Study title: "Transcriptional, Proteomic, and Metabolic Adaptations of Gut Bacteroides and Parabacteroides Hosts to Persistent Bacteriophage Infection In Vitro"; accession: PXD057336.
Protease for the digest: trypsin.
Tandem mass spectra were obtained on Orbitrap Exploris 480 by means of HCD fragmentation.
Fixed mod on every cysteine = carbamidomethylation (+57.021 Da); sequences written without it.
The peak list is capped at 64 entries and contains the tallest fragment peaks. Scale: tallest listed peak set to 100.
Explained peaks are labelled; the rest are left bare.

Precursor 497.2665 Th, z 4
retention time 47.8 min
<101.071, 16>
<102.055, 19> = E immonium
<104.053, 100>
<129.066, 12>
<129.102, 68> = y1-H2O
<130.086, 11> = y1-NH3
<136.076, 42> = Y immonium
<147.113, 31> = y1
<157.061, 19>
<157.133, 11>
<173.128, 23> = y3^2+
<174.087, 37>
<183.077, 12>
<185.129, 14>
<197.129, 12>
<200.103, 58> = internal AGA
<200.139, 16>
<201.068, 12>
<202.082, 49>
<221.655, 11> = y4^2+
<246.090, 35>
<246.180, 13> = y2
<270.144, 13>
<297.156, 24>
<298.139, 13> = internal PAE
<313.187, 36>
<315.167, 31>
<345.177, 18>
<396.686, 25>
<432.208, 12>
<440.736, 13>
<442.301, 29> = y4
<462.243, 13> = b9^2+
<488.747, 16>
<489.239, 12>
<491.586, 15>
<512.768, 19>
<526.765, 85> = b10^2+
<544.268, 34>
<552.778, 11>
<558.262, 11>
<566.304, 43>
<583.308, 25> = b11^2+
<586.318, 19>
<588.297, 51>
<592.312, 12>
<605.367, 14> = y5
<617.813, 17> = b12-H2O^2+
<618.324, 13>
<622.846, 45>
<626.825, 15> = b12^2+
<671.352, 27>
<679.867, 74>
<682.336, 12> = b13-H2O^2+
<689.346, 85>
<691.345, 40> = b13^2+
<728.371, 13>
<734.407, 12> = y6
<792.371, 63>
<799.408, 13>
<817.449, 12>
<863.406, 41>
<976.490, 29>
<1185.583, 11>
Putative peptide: RAGAENRPAELSEYPVVK
Estimated probability: 99%
Error: +1.9 ppm
Share of listed intensity explained: 32%
Backbone bonds with an ion: 9 of 17
Precursor neutral mass: 1985.037 Da
Stretches of unproven order: R1-A9